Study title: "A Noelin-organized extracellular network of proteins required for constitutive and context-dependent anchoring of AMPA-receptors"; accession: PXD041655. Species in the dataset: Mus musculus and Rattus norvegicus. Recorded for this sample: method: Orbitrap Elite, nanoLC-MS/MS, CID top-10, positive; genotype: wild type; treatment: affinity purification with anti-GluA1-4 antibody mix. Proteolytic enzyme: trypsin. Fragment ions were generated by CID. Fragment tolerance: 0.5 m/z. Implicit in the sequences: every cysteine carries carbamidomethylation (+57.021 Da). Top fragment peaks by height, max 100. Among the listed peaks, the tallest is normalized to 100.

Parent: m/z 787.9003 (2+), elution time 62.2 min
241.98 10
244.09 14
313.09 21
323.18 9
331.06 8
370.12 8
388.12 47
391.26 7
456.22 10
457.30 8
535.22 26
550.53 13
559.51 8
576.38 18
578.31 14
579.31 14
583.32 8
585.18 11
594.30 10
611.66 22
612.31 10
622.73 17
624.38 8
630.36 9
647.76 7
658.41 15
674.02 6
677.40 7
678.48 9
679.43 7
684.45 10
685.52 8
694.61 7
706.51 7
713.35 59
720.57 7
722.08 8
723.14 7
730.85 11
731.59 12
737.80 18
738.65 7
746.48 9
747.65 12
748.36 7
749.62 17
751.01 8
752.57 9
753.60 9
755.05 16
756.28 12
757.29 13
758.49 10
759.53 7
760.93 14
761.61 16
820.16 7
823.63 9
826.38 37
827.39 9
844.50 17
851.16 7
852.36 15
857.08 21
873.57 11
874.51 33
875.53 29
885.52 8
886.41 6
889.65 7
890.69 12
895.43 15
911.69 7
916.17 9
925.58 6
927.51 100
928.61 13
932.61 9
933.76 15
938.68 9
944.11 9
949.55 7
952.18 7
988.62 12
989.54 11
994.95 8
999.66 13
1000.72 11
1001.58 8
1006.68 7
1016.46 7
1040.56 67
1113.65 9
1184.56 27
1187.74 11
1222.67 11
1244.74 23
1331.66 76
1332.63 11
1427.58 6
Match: GSS[+27.9949]AGFLTLHNAFPK (35%) or GS[+27.9949]SAGFLTLHNAFPK (35%) or [+27.9949]-GSSAGFLTLHNAFPK (20%)
The doubt is over which residue is modified.
Observed mass: 1573.786 Da
Peak annotations under the best match:
244.09 y2+
313.09 b4-H2O+
331.06 b4+
370.12 b5-H2O+
388.12 b5+
391.26 y3+
535.22 b6+
576.38 y5+
594.30 y10++
630.36 b7-H2O+
658.41 y12++
713.35 y6+
826.38 y7+
827.39 y7+ 13C
844.50 b9-H2O+
927.51 y8+
928.61 y8+ 13C
1040.56 y9+
1113.65 b11+
1184.56 b12+
1187.74 y10+
1244.74 y11+
1331.66 b13+
1332.63 b13+ 13C